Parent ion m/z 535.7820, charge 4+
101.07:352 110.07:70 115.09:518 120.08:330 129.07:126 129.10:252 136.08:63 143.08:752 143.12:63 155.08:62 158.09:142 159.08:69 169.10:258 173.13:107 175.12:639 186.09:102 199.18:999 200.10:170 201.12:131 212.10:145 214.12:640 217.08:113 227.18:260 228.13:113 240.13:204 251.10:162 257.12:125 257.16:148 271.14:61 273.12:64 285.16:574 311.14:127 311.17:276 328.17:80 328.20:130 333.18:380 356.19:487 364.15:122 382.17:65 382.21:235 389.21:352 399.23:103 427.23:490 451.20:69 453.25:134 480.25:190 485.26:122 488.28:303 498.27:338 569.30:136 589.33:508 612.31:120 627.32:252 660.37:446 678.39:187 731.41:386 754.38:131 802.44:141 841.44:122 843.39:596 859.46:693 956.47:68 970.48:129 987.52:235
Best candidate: AAAAAAAAQGAASAVQGAAATVVDR, probability 99%
Elemental formula: C88H150N30O32; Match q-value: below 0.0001; Organism: Neurospora crassa
Peaks accounted for: 143.08 is b(2) | 859.46 is y(9) | 214.12 is b(3) | 175.12 is y(1) | 285.16 is b(4) | 115.09 is a(2) | 589.33 is y(5) | 427.23 is b(6) | 356.19 is b(5) | 660.37 is y(6) | 731.41 is y(7) | 101.07 is imm(Q) | 389.21 is y(3) | 498.27 is b(7) | 488.28 is y(4) | 987.52 is y(10) | 200.10 is AQ internal | 257.16 is a(4) | 158.09 is y(1)-NH3 | 802.44 is y(8) | 569.30 is b(8) | 201.12 is TV internal | 754.38 is b(10) | 328.20 is a(5) | 129.07 is GA internal | 257.12 is AQG internal | 485.26 is y(10)-H2O++ | 228.13 is VQ internal | 173.13 is TV-CO internal | 399.23 is a(6) | 186.09 is QG internal | 328.17 is AAQG internal | 159.08 is AS internal | 273.12 is y(2)-NH3 | 271.14 is AAQ internal

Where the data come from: Sample origin: Neurospora crassa. Conditions of this sample: strain: FGSC 2489; genotype: wild type; medium: Vogel's salts, pre-grown on 2% sucrose; treatment: D-galacturonic acid + L-rhamnose; dose: 1 mM each; time: 2 minute. The sample was digested using trypsin. MS/MS acquired on Q Exactive.